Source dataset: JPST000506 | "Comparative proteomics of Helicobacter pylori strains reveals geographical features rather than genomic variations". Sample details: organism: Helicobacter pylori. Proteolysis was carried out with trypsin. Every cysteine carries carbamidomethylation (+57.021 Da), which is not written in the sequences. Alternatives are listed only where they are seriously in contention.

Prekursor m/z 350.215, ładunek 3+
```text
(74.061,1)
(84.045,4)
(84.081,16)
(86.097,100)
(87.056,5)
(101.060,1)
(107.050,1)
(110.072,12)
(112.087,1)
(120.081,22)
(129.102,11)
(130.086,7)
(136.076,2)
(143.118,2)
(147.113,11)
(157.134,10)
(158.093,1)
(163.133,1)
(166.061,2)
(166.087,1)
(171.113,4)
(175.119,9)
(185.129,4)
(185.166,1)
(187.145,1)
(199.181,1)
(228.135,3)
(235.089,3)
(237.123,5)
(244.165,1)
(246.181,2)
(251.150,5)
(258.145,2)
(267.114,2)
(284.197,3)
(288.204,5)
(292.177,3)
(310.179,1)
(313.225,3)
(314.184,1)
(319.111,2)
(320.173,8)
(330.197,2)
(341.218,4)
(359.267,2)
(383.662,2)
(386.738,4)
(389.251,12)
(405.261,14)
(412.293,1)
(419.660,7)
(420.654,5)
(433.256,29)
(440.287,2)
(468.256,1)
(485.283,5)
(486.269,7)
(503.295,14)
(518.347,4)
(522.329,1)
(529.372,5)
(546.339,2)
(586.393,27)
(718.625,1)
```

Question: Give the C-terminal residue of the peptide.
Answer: R (arginine).

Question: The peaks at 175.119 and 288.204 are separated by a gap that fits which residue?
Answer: That is a gap of 113.085, so it matches leucine or isoleucine (L/I) (residue mass 113.084).

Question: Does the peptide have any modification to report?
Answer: No.

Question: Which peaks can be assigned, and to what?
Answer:
- T immonium, 74.061
- L/I immonium, 86.097
- N immonium, 87.056
- R-NH3 immonium, 112.087
- Y immonium, 136.076
- y1-NH3+, 158.093
- y1+, 175.119
- internal IN, 228.135
- y2+, 288.204
- a2+, 292.177
- b2+, 320.173
- internal LIN, 341.218
- y3+, 389.251
- a3+, 405.261
- b3+, 433.256
- y4-H2O+, 485.283
- y4-NH3+, 486.269
- y4+, 503.295
- a4+, 518.347
- b4+, 546.339

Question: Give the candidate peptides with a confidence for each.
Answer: {"RYLINTLR": 0.99}

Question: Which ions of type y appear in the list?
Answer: y1, y2, y3 and y4.

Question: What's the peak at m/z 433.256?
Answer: The ion at m/z 433.256 is b3+, corresponding to the first 3 residues (RYL), charge 1+.